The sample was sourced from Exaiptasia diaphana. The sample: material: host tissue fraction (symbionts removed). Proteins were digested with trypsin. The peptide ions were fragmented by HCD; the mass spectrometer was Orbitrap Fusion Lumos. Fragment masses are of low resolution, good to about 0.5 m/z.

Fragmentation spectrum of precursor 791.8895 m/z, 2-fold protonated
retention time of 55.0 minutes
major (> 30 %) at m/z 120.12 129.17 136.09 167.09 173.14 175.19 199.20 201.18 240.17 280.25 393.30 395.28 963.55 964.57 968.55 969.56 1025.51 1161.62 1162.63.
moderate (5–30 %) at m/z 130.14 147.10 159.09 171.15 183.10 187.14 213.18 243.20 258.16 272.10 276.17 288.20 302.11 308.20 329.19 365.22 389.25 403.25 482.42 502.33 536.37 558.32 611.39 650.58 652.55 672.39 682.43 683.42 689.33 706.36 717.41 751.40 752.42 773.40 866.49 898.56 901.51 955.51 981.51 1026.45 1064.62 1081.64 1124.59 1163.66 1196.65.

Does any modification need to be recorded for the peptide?
Nope.

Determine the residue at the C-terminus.
It is lysine (K).

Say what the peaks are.
y1 +K at 147.10, y2 +E at 276.17, y3 +L at 389.25, y4 +F at 536.37, y8 at 968.55, y9 +I at 1081.64, y10 +D at 1196.65, b2 +VT at 201.18, b3 +G at 258.16, b5 +ED at 502.33, b7 +IG at 672.39, y1-H2O at 129.17, y9-NH3 at 1064.62, b2-H2O at 183.10, b3-H2O at 240.17, a2 at 173.14, immonium F at 120.12, y8 13C at 969.56

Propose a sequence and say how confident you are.
VTGEDIGNNFFLEK
Estimated probability: 0.99